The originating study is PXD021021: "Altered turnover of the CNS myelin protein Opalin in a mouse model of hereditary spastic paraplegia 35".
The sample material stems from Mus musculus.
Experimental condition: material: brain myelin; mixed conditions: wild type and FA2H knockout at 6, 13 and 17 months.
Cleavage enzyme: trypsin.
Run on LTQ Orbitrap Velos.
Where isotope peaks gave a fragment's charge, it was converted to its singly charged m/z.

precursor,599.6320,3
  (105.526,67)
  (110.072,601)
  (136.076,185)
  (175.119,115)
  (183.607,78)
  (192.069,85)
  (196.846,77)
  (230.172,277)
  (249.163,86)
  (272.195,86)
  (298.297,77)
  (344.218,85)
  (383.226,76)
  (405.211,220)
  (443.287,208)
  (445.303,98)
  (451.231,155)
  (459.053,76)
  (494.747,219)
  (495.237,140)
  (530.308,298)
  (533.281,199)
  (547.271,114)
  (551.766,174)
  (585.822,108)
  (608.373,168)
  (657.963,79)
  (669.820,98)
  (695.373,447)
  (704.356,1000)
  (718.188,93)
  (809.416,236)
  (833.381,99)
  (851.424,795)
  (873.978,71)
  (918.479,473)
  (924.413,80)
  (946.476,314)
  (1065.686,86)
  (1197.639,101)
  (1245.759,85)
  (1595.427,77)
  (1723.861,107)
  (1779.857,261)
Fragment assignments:
mz,ion
110.072,imm H
175.119,y1
230.172,cleaved tag
344.218,b1
405.211,b5²⁺
443.287,b2
494.747,y8²⁺
530.308,y5
547.271,b7²⁺
551.766,y9²⁺
669.820,b9²⁺
695.373,b4
704.356,y6
809.416,b5
851.424,y7
918.479,a6
946.476,b6
Likeliest peptide: (tmt)-NVHDNHFC(pam)AVNAR
Estimated probability: 99%
Close rivals: -
PTMs: a TMT 6/10/11-plex tag on the N-terminus and propionamide on C8
Monoisotopic mass: 1795.8739 Da
Share of listed intensity explained: 66%
Bonds covered: 9 of 12
Protein match: Coronin-2B (Coro2b, Q8BH44)
Position in protein: 39-51
Measured neutral mass: 1795.874 Da